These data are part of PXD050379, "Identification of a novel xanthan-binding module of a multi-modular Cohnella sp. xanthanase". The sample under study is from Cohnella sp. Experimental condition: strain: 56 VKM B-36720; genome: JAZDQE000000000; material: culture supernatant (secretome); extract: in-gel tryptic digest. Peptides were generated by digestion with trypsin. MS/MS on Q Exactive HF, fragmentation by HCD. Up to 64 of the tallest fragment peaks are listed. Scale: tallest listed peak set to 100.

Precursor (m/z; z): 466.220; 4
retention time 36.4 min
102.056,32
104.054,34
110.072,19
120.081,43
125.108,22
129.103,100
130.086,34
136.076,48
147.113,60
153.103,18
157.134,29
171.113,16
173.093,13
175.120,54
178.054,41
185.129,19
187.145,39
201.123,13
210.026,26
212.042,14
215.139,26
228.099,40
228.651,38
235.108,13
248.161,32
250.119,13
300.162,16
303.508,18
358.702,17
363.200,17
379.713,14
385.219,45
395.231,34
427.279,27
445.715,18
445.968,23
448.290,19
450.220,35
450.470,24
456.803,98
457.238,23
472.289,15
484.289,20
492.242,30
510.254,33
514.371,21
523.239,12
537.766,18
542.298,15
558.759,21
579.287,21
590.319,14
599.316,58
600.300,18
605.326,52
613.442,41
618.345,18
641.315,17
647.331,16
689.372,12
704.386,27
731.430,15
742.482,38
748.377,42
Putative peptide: IRDVDM[Oxidation]AKEM[Oxidation]MDFTK
Match confidence: 0.55
Alternative assignments: IRDVDM[Oxidation]AKEMM[Oxidation]DFTK 0.40
Protein: Flagellin (KB449_35815, A0ABT6TU15); Position in protein: 497-511
Peaks accounted for (best match):
129.103: y1-H2O
147.113: y1
599.316: b5
385.219: b3
120.081: Imm-F
450.220: p-CH4SO 4+
395.231: y3
104.054: Imm-M
130.086: y1-NH3
510.254: y4
102.056: Imm-E
248.161: y2
492.242: y4-H2O
450.470: p-CH4SO 4+ isotope
558.759: y9 2+
484.289: b4
537.766: b9 2+
300.162: b5 2+
523.239: y8 2+